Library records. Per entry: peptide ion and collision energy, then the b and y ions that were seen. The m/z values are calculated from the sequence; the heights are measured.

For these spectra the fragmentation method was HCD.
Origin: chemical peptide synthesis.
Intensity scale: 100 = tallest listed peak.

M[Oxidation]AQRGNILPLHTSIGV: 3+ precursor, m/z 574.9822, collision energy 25
118.086	6	y1
175.108	20	y2
219.080	1	b2
288.192	2	y3
337.656	20	b6²⁺
347.138	1	b3
394.198	54	b7²⁺
412.237	12	y8²⁺
450.740	13	b8²⁺
468.779	4	y9²⁺
499.266	1	b9²⁺
503.239	1	b4
613.330	4	y6
624.338	2	b11²⁺
674.304	23	b6
674.861	4	b12²⁺
688.904	1	y13²⁺
718.377	12	b13²⁺
726.414	2	y7
752.933	5	y14²⁺
774.919	10	b14²⁺
787.388	59	b7
803.430	22	b15²⁺
823.467	100	y8
900.472	10	b8
936.551	8	y9
1110.609	1	b10

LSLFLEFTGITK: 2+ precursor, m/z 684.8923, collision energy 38
147.113	67	y1
201.123	100	b2
248.160	38	y2
314.207	23	b3
361.245	12	y3
418.266	26	y4
519.314	23	y5
666.382	36	y6
795.425	40	y7
908.509	52	y8
1055.577	21	y9

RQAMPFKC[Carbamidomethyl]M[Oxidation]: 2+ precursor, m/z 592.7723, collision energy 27
166.053	23	y1
285.167	2	b2
292.652	1	b5²⁺
326.084	76	y2
356.204	6	b3
430.234	2	b7²⁺
454.179	18	y3
487.245	52	b4
510.249	51	b8²⁺
601.247	4	y4
698.300	34	y5
731.366	45	b6
829.341	3	y6
859.461	100	b7
1028.436	1	y8

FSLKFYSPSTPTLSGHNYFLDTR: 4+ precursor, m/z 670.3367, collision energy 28
175.119	7	y1
235.108	9	b2
276.167	52	y2
437.229	6	b7²⁺
485.755	8	b8²⁺
504.278	10	y4
507.588	42	y13³⁺
529.271	5	b9²⁺
533.259	5	y8²⁺
541.271	9	y14³⁺
602.632	19	y16³⁺
605.286	11	y10²⁺
651.346	13	y5
661.828	58	y11²⁺
712.352	16	y12²⁺
760.878	100	y13²⁺
786.419	10	b6
811.402	19	y14²⁺
814.409	7	y6
815.413	7	y21³⁺
854.918	9	y15²⁺
873.451	33	b7
903.444	11	y16²⁺
928.452	10	y7
1057.535	6	b9
1158.583	10	b10

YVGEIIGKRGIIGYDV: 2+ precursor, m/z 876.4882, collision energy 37
118.086	6	y1
233.113	33	y2
263.139	100	b2
320.160	55	b3
396.177	4	y3
449.203	60	b4
537.309	7	b10²⁺
562.287	8	b5
566.282	3	y5
593.851	4	b11²⁺
595.848	3	y11²⁺
652.390	3	y12²⁺
745.422	10	y14²⁺
794.956	4	y15²⁺
817.949	3	b15²⁺
892.489	17	y8
1016.589	4	b9
1020.584	17	y9
1073.610	28	b10
1077.605	95	y10
1186.694	21	b11
1190.689	72	y11
1303.773	38	y12
1356.800	6	b13
1432.816	6	y13
1489.837	62	y14
1588.906	4	y15

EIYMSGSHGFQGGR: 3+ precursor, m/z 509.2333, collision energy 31
175.119	2	y1
243.134	7	b2
289.162	5	y3
379.688	23	y7²⁺
406.197	1	b3
417.220	6	y4
423.204	7	y8²⁺
451.715	21	y9²⁺
495.231	100	y10²⁺
560.751	61	y11²⁺
564.289	6	y5
621.310	34	y6
624.270	3	b5
642.283	52	y12²⁺
676.290	1	b13²⁺
698.825	1	y13²⁺
758.369	9	y7
845.401	3	y8
902.423	6	y9
989.455	15	y10
1120.495	1	y11

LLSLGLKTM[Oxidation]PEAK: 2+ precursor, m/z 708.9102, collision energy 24
147.113	18	y1
218.150	31	y2
227.175	23	b2
314.207	18	b3
444.245	23	y4
484.313	7	b5
495.768	4	y9²⁺
552.310	24	y10²⁺
595.826	100	y11²⁺
600.339	7	b11²⁺
635.857	5	b12²⁺
652.368	24	y12²⁺
692.328	31	y6
725.492	7	b7
820.423	29	y7
826.540	7	b8
933.507	16	y8
973.575	20	b9
990.529	53	y9
1103.613	6	y10
1190.645	28	y11
1199.670	21	b11
1270.708	5	b12

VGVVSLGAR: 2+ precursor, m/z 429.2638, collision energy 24
157.097	16	b2
175.119	2	y1
246.156	1	y2
252.150	1	y5²⁺
256.166	48	b3
301.685	3	y6²⁺
303.178	17	y3
351.219	5	y7²⁺
355.234	6	b4
379.730	1	y8²⁺
416.262	16	y4
442.266	1	b5
503.294	100	y5
555.350	1	b6
602.362	91	y6
683.409	1	b8
701.430	16	y7
758.452	47	y8

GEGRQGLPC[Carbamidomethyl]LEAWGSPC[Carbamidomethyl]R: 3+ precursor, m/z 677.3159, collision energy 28
175.119	9	y1
381.671	3	y6²⁺
398.209	5	b8²⁺
432.202	12	y3
478.224	23	b9²⁺
519.234	18	y4
528.253	3	b5
534.766	19	b10²⁺
576.256	100	y5
585.274	12	b6
599.288	21	b11²⁺
634.806	20	b12²⁺
666.795	30	y11²⁺
698.358	69	b7
727.846	11	b13²⁺
762.335	67	y6
833.372	45	y7
955.441	14	b9
962.415	27	y8
1075.499	11	y9
1197.568	3	b11
1268.605	12	b12